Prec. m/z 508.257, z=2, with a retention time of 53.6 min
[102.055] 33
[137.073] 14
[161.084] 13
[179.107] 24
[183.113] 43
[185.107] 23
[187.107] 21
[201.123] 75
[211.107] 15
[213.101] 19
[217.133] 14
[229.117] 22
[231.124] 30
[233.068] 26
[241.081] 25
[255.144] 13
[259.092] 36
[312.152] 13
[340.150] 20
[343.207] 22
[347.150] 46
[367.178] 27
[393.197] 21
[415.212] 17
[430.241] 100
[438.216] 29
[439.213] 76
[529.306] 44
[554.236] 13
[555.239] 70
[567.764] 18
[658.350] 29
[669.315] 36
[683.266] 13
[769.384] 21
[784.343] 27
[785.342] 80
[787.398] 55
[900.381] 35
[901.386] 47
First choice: EVEEVSAPR
Certainty: 99%
Chemical formula: C42H70N12O17
Calculated monoisotopic mass: 1014.4982 Da
Explained intensity: 34%
Bond coverage: 5 of 8
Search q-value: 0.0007
Source protein: Uncharacterized protein (LOC112293708, A9RQX8)
Protein positions: 161-169
Observed mass: 1014.499 Da
Stretches of unproven order: E1-V2, A7-R9
Peak labels: 102.055 is a1, 201.123 is a2, 211.107 is b2-H2O, 229.117 is b2, 255.144 is y2-NH3, 340.150 is b3-H2O, 343.207 is y3, 430.241 is y4, 529.306 is y5, 658.350 is y6, 769.384 is y7-H2O, 787.398 is y7

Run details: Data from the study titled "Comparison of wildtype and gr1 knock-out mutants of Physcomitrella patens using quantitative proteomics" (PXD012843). Taxon: Physcomitrium patens. The sample: material: protonema; treatment: low light; mixed genotypes: wild type background (plastid roGFP2 sensor line) and gr1 knockout. Digestion of the proteins employed trypsin. Acquisition details: instrument Q Exactive, fragmentation HCD.